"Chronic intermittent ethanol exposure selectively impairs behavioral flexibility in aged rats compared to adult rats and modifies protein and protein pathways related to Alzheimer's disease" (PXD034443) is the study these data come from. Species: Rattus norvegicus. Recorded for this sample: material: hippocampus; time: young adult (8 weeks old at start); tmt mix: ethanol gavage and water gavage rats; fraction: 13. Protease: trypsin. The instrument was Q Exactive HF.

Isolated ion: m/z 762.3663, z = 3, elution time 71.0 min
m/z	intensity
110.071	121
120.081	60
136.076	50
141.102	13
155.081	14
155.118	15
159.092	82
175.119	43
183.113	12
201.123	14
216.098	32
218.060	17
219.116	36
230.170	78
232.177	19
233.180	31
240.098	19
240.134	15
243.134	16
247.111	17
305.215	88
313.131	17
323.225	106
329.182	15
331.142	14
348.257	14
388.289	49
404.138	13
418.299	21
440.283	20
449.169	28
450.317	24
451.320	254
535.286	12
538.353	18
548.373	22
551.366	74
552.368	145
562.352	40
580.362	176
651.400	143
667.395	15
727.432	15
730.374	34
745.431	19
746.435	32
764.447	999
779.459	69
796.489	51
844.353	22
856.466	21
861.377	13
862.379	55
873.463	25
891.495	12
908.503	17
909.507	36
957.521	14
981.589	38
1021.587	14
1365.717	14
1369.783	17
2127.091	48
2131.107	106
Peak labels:
451.320 y1
580.362 y2
651.400 y3
305.215 cleaved tag
159.092 imm W
779.459 y4
562.352 y2-H2O
219.116 a2
449.169 b4
844.353 b8-NH3
247.111 b2
908.503 y5
331.142 GC(cam)L internal
1021.587 y6
861.377 b8
404.138 WGC(cam) internal
183.113 b2-CH4SO
Likeliest peptide: M(ox)VSDINNAWGC(cam)LEQAEK(tmtpro)
Estimated probability: 99%
Also possible: none close
PTMs: oxidation on M1, carbamidomethylation on C11 and a TMTpro tag on K17
Monoisotopic mass: 2284.0789 Da
Precursor mass error: -0.8 ppm
Bonds covered: 9 of 16
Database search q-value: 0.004
Residues whose order the peaks leave open: M1-V2, S3-D4, I5-A8, W9-C11